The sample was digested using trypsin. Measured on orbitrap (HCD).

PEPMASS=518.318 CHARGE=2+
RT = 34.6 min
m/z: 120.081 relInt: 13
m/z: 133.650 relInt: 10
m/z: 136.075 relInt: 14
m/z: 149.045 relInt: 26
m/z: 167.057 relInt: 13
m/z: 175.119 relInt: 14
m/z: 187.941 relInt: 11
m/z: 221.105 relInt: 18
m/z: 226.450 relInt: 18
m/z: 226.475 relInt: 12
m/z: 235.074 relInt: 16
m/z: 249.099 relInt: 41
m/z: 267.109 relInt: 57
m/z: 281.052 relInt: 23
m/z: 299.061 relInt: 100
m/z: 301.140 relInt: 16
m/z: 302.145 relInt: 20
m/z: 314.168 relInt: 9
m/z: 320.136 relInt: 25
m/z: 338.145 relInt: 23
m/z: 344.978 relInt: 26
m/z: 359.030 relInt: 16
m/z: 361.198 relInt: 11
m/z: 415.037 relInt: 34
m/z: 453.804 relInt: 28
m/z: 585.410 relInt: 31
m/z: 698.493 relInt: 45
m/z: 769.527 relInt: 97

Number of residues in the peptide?
9 residues long.

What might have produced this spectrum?
EHALLLALR (confidence 0.99)

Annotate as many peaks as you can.
y1 = 175.119; b2-H2O = 249.099; b2 = 267.109; b3-H2O = 320.136; b3 = 338.145; y8(2+) = 453.804; y5 = 585.410; y6 = 698.493; y7 = 769.527

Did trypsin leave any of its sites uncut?
No missed cleavages.